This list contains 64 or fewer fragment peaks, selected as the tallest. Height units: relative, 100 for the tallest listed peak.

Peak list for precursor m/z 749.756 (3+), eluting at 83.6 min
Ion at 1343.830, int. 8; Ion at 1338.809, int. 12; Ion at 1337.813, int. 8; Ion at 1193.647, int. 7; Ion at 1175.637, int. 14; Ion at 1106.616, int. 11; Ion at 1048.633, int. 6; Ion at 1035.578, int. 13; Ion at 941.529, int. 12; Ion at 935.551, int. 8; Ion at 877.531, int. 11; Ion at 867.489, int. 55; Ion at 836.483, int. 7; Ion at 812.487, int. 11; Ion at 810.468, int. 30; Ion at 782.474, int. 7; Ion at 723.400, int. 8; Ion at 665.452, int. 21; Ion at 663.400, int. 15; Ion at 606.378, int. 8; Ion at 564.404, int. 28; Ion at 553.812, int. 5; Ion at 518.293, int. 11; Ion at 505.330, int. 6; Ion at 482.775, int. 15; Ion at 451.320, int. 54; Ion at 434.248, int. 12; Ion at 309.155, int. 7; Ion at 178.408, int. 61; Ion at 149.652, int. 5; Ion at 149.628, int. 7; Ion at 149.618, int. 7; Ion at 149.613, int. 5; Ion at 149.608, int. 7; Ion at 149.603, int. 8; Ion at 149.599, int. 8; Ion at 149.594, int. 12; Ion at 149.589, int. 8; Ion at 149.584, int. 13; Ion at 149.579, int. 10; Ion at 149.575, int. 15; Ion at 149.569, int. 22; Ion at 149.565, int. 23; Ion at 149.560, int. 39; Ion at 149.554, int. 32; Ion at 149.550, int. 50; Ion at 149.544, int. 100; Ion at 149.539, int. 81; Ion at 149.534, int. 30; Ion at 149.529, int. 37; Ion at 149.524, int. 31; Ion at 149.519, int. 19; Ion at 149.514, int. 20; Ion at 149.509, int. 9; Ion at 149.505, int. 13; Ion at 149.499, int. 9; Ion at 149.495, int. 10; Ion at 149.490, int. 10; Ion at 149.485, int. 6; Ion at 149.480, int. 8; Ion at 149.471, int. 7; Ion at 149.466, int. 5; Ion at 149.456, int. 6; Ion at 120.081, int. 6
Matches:
  [TMTpro]-SLTGFGPAASIEM[Oxidation]TLK[TMTpro] (prob. 0.99)
PTMs: a TMTpro tag on the N-terminus, oxidation on M13 and a TMTpro tag on K16; Calculated monoisotopic mass: 2246.2478 Da; From protein: Mediator of RNA polymerase II transcription subunit 13-like (MED13L, Q71F56); Precursor neutral mass: 2246.246 Da
Annotation: 867.49 [b6], 451.32 [y1], 810.47 [b5], 564.40 [y2], 665.45 [y3], 663.40 [b4], 1175.64 [b10-H2O], 1035.58 [b8], 941.53 [y5], 877.53 [y5-CH4SO], 1106.62 [b9], 812.49 [y4], 606.38 [b3], 1193.65 [b10], 782.47 [a5], 505.33 [b2], 120.08 [Imm-F]

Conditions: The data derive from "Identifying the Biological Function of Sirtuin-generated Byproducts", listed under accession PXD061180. The sample originates from Homo sapiens. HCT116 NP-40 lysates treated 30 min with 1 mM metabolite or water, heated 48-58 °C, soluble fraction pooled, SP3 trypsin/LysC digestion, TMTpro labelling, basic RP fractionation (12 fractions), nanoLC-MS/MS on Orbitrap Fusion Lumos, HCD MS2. Conditions of this sample: strain: HCT116; material: cell lysate; extract: soluble fraction after 48-58 °C heat gradient; multiplexed treatments: water control, O-acetyl-ADP-ribose, ADP-ribose, nicotinamide, NAD, AMP (1 mM each). enzyme=trypsin. MS2 spectra: HCD, acquired on Orbitrap Fusion Lumos.